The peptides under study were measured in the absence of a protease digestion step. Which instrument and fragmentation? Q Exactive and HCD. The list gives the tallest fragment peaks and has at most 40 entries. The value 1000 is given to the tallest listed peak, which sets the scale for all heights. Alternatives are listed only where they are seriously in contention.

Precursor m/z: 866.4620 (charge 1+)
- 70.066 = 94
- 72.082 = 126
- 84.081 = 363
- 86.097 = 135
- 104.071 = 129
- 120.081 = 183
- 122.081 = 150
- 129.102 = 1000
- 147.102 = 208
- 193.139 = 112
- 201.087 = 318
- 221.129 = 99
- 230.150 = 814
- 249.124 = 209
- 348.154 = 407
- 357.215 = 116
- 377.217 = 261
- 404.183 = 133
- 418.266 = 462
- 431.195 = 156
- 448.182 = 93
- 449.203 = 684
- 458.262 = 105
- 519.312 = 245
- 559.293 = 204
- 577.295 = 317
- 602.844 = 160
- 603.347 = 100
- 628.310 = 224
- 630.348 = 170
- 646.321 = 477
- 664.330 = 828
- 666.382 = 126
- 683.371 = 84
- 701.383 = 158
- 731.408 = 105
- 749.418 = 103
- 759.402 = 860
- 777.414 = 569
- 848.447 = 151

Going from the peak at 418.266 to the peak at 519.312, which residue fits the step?
The spacing comes out at 101.046. That corresponds to threonine (T), residue mass 101.048.

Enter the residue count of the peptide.
Peptide length = 8 residues.

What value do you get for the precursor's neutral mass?
The value is 865.455 Da, the product of (m/z − 1.00728) and 1.

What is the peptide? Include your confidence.
AEFTKSIA
Confidence: 0.99
Not ruled out: none found

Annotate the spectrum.
418.266 [y4], 519.312 [y5], 666.382 [y6], 201.087 [b2], 348.154 [b3], 449.203 [b4], 577.295 [b5], 664.330 [b6], 777.414 [b7], 431.195 [b4-H2O], 559.293 [b5-H2O], 646.321 [b6-H2O], 759.402 [b7-H2O], 749.418 [a7], 848.447 [p-H2O], 221.129 [int(FT-CO)], 230.150 [int(TK)], 249.124 [int(FT)], 377.217 [int(FTK)], 84.081 [imm(K-NH3)], 86.097 [imm(L/I)], 120.081 [imm(F)]

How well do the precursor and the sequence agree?
Theoretical m/z 866.4618; mass error +0.2 ppm.

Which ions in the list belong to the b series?
b2, b3, b4, b5, b6 and b7.

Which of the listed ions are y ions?
y4, y5 and y6.